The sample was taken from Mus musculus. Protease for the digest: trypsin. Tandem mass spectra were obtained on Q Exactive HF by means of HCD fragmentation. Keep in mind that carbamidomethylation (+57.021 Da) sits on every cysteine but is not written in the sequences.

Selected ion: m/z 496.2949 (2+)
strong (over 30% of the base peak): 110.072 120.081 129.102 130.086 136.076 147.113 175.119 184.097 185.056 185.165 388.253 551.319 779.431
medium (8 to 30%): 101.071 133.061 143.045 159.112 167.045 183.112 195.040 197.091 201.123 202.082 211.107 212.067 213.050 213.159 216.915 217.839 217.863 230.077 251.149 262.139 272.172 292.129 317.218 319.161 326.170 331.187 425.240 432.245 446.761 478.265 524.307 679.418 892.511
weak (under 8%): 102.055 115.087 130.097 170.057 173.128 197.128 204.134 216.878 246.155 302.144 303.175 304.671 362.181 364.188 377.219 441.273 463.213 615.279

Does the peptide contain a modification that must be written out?
Yes, it bears succinylation on K3.

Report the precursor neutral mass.
990.575 Da, from (m/z − 1.00728) × 2.

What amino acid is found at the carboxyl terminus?
K = lysine.

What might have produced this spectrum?
#1 VLK(+100.02)YAGLK	99%

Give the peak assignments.
y1-H2O 129.10 | y1-NH3 130.09 | immonium Y 136.08 | y1 147.11 | a2 185.17 | b2 213.16 | internal-YAG 292.13 | y3 317.22 | y4 388.25 | b3 441.27 | y7++ 446.76 | y5 551.32 | y6 779.43 | y7 892.51

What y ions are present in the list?
y1, y3, y4, y5, y6 and y7.

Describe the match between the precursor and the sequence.
The deviation from the calculated m/z of 496.2948 is +0.3 ppm.